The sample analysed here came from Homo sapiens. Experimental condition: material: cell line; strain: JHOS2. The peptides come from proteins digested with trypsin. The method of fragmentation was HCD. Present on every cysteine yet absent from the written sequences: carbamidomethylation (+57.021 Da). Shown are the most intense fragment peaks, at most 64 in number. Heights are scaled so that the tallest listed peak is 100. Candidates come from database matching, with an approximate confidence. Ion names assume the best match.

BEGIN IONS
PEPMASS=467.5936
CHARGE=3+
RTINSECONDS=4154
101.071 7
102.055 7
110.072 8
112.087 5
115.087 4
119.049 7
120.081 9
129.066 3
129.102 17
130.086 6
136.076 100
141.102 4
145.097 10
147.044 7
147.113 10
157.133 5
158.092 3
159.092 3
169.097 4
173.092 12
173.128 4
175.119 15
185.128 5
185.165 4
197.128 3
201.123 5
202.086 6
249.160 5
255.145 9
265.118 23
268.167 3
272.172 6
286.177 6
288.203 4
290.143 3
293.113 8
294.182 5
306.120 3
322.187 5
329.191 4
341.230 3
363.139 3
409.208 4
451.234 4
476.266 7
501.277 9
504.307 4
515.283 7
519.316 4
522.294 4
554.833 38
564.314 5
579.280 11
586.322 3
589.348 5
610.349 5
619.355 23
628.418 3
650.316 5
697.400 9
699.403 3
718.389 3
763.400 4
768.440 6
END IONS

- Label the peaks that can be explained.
  y1 +R 175.119 | y2 +P 272.172 | y4 +TQ 501.277 | y6 +PV 697.400 | y7 +A 768.440 | y9^2+ +LR 519.316 | y10^2+ +A 554.833 | y11^2+ +E 619.355 | b2 +YE 293.113 | y1-NH3 158.092 | y2-NH3 255.145 | y11-H2O^2+ 610.349 | a2 265.118 | int. AP-CO 141.102 | int. AL-CO 157.133 | int. AP 169.097 | int. VT-CO 173.128 | int. AL 185.128 | int. PV 197.128 | int. VT 201.123 | int. APV 268.167 | int. ALR 341.230 | immonium Q 101.071 | immonium E 102.055 | immonium R-NH3 112.087 | immonium Y 136.076

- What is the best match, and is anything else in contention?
  #1 YEALRAPVTQPR - very high

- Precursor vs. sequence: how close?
  The mass error is +1.3 ppm, as the calculated m/z is 467.5930.

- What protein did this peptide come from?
  EH domain-binding protein 1-like protein 1 (EHBP1L1, Q8N3D4), residues 899 to 910.

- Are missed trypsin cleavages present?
  Missed after R5; count 1.

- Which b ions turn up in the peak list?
  b2.